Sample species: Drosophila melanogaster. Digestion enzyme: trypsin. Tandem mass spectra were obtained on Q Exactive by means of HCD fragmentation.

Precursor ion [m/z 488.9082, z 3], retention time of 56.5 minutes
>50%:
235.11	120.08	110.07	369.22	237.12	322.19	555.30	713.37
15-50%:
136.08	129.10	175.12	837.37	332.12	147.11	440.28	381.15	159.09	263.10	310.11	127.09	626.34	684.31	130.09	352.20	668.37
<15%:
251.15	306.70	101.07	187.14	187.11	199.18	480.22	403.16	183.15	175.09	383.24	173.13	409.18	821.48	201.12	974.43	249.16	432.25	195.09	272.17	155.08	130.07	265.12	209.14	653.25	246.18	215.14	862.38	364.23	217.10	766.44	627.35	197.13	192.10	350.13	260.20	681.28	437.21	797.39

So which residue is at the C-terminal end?
Arginine, written R.

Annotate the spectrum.
- 175.12: y1 +R
- 322.19: y2 +F
- 437.21: y3 +D
- 681.28: y5 +ED
- 837.37: y7 +GV
- 974.43: y8 +H
- 265.12: b2 +TY
- 237.12: a2
- 364.23: internal ILH
- 110.07: H immonium
- 120.08: F immonium
- 136.08: Y immonium

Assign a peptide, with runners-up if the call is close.
TYILHGVEDDFR (99%)

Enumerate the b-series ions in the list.
b2.